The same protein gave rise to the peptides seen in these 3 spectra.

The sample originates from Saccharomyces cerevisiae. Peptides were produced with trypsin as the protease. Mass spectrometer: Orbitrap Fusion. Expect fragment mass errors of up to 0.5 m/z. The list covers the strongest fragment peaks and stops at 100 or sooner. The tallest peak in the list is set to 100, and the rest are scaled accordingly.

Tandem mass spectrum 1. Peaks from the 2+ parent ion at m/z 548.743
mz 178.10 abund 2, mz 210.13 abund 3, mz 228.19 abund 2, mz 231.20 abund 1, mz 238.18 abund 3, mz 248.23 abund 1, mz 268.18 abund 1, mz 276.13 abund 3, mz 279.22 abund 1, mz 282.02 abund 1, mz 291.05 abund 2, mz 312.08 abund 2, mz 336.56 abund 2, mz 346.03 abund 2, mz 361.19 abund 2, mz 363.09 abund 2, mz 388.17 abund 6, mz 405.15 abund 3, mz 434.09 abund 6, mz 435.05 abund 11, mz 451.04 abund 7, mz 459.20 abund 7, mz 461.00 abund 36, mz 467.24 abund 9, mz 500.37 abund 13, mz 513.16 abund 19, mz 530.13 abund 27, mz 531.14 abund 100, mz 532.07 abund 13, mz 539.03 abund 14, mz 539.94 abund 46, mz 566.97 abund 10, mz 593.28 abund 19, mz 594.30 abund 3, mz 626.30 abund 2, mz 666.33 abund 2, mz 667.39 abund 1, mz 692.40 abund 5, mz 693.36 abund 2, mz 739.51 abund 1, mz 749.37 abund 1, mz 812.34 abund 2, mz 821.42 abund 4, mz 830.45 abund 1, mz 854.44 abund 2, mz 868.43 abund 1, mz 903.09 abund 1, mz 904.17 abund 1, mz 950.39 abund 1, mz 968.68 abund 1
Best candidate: QFEVSDDEK (confidence 0.99)
Peaks accounted for:
  593.28 y5
  692.40 y6
  405.15 b3
  388.17 b3-NH3
  539.94 precursor-H2O(2+)
  594.30 y5+i
  693.36 y6+i

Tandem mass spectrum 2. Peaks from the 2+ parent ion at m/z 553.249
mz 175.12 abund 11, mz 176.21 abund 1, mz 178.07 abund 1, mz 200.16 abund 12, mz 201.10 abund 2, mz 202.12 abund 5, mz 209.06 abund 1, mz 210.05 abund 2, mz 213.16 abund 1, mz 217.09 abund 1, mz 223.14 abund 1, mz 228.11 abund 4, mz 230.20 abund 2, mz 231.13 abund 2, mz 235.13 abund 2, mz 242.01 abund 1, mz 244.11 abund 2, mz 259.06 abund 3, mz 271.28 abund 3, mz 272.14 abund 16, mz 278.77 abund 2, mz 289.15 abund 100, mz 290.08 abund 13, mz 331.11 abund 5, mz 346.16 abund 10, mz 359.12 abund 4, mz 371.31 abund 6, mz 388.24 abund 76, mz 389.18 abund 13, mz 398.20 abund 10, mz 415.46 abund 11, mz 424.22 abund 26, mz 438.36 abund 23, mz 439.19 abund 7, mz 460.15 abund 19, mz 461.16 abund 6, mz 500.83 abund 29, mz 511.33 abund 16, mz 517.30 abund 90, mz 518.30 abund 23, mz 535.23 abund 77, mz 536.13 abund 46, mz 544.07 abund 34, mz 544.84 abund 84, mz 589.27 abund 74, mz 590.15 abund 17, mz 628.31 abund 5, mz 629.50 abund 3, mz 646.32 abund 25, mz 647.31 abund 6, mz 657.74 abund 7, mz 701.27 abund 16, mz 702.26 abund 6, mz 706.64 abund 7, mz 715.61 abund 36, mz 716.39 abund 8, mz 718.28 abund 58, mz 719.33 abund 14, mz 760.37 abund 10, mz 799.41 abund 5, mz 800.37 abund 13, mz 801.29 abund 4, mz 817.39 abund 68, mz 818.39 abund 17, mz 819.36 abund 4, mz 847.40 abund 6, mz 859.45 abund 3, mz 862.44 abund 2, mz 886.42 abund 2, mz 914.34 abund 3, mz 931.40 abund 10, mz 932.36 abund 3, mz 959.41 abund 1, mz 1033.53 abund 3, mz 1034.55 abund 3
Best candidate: [-17.0265]-QFSNEEVNR (confidence 0.99)
Peaks accounted for:
  175.12 y1
  289.15 y2
  388.24 y3
  517.30 y4
  646.32 y5
  760.37 y6
  847.40 y7
  424.22 y7(2+)
  346.16 b3
  460.15 b4
  589.27 b5
  718.28 b6
  817.39 b7
  931.40 b8
  272.14 y2-NH3
  371.31 y3-NH3
  628.31 y5-H2O
  701.27 b6-NH3
  799.41 b7-H2O
  800.37 b7-NH3
  914.34 b8-NH3
  544.07 precursor-H2O(2+)
  389.18 y3+i
  461.16 b4+i
  518.30 y4+i
  590.15 b5+i
  647.31 y5+i
  702.26 b6-NH3+i
  719.33 b6+i
  801.29 b7-NH3+i
  818.39 b7+i
  932.36 b8+i

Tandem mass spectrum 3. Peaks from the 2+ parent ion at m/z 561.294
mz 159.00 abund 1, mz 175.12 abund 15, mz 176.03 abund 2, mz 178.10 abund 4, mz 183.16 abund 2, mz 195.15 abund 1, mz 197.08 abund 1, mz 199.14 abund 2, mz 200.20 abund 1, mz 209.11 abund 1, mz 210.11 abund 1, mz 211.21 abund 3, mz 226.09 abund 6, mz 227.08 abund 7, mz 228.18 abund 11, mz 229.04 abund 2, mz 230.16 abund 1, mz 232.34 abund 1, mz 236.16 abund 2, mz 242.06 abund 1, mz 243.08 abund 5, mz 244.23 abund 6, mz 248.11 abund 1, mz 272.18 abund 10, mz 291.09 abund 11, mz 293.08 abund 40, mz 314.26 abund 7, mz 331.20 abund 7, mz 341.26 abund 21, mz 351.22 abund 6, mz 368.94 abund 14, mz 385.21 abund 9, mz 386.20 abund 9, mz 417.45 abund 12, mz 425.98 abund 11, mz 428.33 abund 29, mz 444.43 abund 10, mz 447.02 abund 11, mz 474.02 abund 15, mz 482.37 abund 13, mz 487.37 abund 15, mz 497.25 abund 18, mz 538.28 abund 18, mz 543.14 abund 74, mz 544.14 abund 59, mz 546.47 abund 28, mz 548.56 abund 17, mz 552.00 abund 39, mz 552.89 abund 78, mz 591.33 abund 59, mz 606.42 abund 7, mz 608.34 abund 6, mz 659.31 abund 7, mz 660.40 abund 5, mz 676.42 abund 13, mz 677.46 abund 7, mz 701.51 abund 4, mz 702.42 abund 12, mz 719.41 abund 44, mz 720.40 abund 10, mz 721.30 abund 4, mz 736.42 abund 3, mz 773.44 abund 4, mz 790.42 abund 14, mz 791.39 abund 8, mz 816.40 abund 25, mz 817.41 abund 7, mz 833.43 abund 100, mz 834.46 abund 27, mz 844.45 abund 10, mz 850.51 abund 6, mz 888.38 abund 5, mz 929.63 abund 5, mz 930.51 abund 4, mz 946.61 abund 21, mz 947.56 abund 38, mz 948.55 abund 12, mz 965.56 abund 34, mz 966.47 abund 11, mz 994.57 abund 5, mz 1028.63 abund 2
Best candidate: SAINQYNRR (confidence 0.99)
Peaks accounted for:
  175.12 y1
  331.20 y2
  608.34 y4
  736.42 y5
  368.94 y5(2+)
  850.51 y6
  425.98 y6(2+)
  482.37 y7(2+)
  272.18 b3
  947.56 b8
  314.26 y2-NH3
  428.33 y3-NH3
  497.25 b5-NH3
  659.31 b6-H2O
  773.44 b7-H2O
  929.63 b8-H2O
  244.23 a3
  552.00 precursor-H2O(2+)
  948.55 b8+i

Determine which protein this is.
Transcription regulatory protein SNF2 (SNF2, P22082).